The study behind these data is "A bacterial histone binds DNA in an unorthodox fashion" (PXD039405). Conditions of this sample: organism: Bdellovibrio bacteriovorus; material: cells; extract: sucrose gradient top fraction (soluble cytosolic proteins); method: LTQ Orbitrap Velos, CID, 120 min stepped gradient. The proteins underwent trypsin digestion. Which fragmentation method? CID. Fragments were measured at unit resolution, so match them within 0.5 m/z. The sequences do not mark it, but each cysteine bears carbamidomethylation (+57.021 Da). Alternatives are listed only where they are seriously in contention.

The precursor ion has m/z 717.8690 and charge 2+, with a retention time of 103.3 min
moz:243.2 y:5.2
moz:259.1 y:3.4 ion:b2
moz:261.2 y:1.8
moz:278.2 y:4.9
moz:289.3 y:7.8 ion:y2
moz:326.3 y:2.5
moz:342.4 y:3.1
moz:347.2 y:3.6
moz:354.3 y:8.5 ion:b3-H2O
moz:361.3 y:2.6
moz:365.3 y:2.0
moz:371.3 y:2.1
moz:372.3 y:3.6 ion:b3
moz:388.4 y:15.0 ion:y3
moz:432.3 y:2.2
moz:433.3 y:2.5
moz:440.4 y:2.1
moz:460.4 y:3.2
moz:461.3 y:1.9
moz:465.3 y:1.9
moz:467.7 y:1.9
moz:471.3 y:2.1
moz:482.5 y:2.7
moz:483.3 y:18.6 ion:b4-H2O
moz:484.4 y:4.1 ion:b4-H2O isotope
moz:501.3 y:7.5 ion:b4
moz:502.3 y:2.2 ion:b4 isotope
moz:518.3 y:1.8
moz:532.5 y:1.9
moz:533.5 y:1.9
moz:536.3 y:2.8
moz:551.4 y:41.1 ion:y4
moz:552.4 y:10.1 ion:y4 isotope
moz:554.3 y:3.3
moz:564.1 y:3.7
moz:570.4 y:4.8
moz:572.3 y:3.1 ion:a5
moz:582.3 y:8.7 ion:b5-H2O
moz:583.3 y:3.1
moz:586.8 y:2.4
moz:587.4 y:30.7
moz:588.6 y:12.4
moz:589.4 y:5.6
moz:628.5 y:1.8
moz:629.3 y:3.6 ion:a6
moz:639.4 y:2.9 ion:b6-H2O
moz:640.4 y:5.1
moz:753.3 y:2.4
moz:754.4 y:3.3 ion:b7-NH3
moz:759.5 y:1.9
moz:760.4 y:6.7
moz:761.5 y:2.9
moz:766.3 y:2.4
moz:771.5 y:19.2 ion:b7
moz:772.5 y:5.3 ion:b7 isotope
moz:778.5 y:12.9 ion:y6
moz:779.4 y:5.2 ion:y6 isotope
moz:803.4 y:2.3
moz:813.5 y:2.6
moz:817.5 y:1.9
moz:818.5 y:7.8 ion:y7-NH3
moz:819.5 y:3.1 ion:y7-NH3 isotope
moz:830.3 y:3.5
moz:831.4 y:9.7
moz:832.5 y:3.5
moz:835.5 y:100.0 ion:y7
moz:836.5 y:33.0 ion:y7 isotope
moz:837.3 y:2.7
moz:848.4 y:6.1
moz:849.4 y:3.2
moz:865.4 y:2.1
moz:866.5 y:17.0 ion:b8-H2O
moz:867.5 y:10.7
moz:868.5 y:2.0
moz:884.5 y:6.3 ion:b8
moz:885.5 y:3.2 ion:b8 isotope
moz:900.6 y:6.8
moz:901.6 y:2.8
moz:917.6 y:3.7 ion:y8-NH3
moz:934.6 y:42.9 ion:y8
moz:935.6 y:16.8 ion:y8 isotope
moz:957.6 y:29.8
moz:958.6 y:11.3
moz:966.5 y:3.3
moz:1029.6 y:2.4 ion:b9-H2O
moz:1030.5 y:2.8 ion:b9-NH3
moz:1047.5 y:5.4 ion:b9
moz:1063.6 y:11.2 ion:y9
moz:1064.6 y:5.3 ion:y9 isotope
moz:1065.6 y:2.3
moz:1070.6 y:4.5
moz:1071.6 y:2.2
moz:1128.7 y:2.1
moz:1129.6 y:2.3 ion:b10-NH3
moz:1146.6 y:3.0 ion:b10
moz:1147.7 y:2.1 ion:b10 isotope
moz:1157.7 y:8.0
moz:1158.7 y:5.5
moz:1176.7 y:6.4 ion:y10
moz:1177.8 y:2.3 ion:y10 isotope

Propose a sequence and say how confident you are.
1. EELEVGNLYVNR (prob. 99%)

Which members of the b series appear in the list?
b2, b3, b4, b7, b8, b9 and b10.

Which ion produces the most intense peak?
You are looking at y7 at m/z 835.5, which corresponds to the last 7 residues (GNLYVNR), charge 1+.

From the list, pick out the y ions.
y2, y3, y4, y6, y7, y8, y9 and y10.

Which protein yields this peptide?
L-glutamate gamma-semialdehyde dehydrogenase (B9G79_12515, A0A1Z3NA48, Bdellovibrio bacteriovorus), residues 918 to 929.